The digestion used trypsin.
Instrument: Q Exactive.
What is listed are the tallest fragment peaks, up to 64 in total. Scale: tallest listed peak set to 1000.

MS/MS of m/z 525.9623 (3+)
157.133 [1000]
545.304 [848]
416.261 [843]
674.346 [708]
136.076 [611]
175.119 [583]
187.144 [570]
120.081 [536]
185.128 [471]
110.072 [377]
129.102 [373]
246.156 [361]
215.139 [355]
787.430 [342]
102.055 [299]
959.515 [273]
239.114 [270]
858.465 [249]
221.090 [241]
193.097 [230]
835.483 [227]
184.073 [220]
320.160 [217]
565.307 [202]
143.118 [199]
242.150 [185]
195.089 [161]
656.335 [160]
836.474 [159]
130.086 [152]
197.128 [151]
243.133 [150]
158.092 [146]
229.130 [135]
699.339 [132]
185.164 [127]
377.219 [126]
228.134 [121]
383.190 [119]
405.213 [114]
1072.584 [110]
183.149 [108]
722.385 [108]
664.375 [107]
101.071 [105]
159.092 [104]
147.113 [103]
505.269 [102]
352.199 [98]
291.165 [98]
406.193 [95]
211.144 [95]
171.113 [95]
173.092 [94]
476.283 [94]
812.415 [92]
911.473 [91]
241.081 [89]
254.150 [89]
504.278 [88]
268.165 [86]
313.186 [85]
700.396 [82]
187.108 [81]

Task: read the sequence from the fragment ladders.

The neutral mass calculated from the precursor m/z 525.9623 and charge 3+ is 1574.865 Da.

y ions: C-terminus first, starting mass water plus a proton (19.018):
y1 175.119: +156.101 = R
y2 246.156: +71.037 = A
y4 416.261: +170.105 = a mass that would fit A + V, or G + L/I
y5 545.304: +129.043 = E
y6 674.346: +129.042 = E
y7 787.430: +113.084 = L/I
y8 858.465: +71.035 = A
y9 959.515: +101.050 = T
From the last y ion to the intact peptide (MH+): 616.36 = an unresolved gap

b series, N-terminal residue first, counted from a proton (1.007):
b2 185.128: +184.121 = a mass that would fit A + L/I
b3 242.150: +57.022 = G
b4 405.213: +163.063 = Y
b5 504.278: +99.065 = V

The complement of y 959.515 lies 113.09 from b 504.278: L/I

From these steps alone: [gap 184.121]GYVLTALEE[gap 170.105]AR. Any L could be I.

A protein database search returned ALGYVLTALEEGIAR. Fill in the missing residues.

184.121: AL, 184.121 by calculation
170.105: GI, 170.106 by calculation
Calculated mass 1574.867 Da; observed 1574.865 Da.

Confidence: near certain
Peak assignments: 102.055 imm E | 136.076 imm Y | 143.118 int. LG-CO | 157.133 a2+ | 158.092 y1-NH3+ | 171.113 int. LG | 173.092 int. TA | 175.119 y1+ | 185.128 b2+ | 187.144 int. LT-CO | 193.097 int. GY-CO | 197.128 int. LT-H2O | 215.139 int. LT | 221.090 int. GY | 229.130 y2-NH3+ | 242.150 b3+ | 243.133 int. LE | 246.156 y2+ | 320.160 int. GYV | 377.219 a4+ | 405.213 b4+ | 416.261 y4+ | 476.283 a5+ | 504.278 b5+ | 545.304 y5+ | 656.335 y6-H2O+ | 674.346 y6+ | 700.396 b7-H2O+ | 787.430 y7+ | 858.465 y8+ | 959.515 y9+